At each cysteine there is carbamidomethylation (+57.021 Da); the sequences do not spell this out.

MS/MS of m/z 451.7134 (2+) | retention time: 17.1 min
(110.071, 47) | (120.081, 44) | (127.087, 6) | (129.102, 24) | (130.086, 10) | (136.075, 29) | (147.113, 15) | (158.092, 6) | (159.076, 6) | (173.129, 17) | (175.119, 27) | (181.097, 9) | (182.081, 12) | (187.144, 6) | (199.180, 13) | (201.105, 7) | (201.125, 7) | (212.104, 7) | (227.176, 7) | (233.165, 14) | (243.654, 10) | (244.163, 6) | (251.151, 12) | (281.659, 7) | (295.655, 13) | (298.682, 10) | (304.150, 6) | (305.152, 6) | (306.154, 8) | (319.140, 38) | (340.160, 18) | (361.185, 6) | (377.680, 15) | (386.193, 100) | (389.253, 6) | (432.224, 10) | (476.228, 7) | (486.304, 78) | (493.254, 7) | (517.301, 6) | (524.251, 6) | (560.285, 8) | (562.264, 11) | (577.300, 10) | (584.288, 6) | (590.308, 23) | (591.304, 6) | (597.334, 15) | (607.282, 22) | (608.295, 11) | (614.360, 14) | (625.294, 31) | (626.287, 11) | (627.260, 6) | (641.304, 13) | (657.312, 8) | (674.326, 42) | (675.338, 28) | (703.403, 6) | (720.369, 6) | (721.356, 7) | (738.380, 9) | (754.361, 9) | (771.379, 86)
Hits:
- MPNQLHY - 0.99
Modifications: none
Calculated mass: 901.4116 Da
Explained intensity: 42%
Observed mass: 901.412 Da
Cleavage: one end was not made by the enzyme
Peak annotations:
110.07,imm. H
136.08,imm. Y
182.08,y1
201.11,a2
319.14,y2
340.16,internal PNQ
377.68,y6-NH3(2+)
386.19,y6(2+)
432.22,y3
493.25,internal NQLH
560.29,y4
584.29,b5
590.31,internal PNQLH
674.33,y5
771.38,y6

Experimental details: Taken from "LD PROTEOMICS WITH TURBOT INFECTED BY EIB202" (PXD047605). Taxonomy: Scophthalmus maximus. Protease for the digest: trypsin. The measurements used Q Exactive HF as the mass spectrometer and HCD for fragmentation.